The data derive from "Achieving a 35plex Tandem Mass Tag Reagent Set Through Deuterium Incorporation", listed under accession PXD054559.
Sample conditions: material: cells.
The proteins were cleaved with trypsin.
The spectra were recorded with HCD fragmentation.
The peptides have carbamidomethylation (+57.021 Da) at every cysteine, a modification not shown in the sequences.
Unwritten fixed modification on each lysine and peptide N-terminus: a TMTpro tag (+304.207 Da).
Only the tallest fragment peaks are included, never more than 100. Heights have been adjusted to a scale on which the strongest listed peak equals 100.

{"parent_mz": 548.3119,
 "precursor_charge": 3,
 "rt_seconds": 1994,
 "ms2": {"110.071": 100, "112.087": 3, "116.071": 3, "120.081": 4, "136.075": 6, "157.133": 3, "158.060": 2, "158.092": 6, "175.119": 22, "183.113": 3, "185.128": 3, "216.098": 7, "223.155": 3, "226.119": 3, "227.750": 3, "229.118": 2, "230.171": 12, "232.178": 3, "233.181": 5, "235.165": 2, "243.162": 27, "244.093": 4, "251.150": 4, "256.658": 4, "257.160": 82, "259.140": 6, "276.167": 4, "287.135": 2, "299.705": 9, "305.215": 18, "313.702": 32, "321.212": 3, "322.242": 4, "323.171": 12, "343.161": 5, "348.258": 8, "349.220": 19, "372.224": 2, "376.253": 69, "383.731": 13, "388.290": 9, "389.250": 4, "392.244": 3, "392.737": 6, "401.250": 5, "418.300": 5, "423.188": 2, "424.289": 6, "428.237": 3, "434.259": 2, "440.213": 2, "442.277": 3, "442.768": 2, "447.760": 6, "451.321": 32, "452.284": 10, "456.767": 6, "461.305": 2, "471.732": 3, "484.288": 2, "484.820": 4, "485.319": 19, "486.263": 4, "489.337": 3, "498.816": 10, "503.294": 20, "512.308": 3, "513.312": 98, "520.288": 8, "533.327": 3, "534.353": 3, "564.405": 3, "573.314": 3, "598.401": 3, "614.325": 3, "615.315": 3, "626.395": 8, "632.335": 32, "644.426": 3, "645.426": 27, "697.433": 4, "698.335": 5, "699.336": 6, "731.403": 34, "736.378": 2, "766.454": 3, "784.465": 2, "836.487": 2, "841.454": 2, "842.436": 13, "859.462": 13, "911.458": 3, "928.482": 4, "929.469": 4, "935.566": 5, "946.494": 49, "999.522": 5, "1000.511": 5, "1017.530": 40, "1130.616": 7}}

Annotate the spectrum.
175.119 y1, 276.167 y2, 389.250 y3, 503.294 y4, 632.335 y5, 731.403 y6, 859.462 y7, 946.494 y8, 1017.530 y9, 1130.616 y10, 376.253 b1, 513.312 b2, 257.160 b2^2+, 626.395 b3, 313.702 b3^2+, 697.433 b4, 349.220 b4^2+, 784.465 b5, 392.737 b5^2+, 456.767 b6^2+, 158.092 y1-NH3, 259.140 y2-NH3, 372.224 y3-NH3, 486.263 y4-NH3, 614.325 y5-H2O, 615.315 y5-NH3, 841.454 y7-H2O, 842.436 y7-NH3, 928.482 y8-H2O, 929.469 y8-NH3, 999.522 y9-H2O, 1000.511 y9-NH3, 766.454 b5-H2O, 383.731 b5-H2O^2+, 447.760 b6-H2O^2+, 348.258 a1, 485.319 a2, 598.401 a3, 157.133 internal LA-CO, 185.128 internal LA, 216.098 internal SQ, 223.155 internal HL-CO, 229.118 internal VE, 244.093 internal EN, 251.150 internal HL, 287.135 internal ASQ, 343.161 internal VEN, 110.071 H immonium, 112.087 R-NH3 immonium, 305.215 cleaved tag

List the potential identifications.
AHLASQVENLTR
Reliability: confident

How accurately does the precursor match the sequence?
theoretical_mz=548.3114; error=+1.0 ppm.

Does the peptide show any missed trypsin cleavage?
It has none.